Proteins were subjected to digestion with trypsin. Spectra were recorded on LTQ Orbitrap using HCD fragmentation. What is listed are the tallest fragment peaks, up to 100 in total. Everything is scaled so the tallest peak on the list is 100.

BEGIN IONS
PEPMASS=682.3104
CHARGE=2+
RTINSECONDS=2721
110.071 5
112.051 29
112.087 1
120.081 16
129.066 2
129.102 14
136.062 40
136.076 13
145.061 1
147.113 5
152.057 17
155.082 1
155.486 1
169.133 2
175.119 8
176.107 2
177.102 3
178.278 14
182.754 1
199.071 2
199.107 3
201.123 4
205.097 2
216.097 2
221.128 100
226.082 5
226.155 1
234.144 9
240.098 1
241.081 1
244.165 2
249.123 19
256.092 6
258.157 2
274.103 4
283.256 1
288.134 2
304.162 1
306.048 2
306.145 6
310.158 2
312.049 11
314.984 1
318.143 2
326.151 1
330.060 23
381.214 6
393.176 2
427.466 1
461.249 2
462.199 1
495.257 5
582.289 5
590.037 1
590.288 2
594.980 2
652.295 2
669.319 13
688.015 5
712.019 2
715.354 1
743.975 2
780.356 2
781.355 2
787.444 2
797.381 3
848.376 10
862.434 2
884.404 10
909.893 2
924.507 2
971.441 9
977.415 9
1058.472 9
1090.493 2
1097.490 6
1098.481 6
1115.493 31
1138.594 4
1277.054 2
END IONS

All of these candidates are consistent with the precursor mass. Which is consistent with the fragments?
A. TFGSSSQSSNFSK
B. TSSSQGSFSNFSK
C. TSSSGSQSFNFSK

Answer: A, TFGSSSQSSNFSK. The number of matched b and y ions is 14 for A, 5 for B and 4 for C.

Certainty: 99%
Ion assignments:
ion	m/z
imm(F)	120.081
y1-H2O	129.102
internal-GS	145.061
y1	147.113
internal-FG-CO	177.102
internal-FG	205.097
internal-SQ	216.097
a2	221.128
y2	234.144
b2	249.123
b3-H2O	288.134
b3	306.145
y3	381.214
b4	393.176
b5-H2O	462.199
y4	495.257
y5	582.289
y6-NH3	652.295
y6	669.319
y7-NH3	780.356
y7	797.381
y8	884.404
y9	971.441
y10	1058.472
y11-H2O	1097.490
y11	1115.493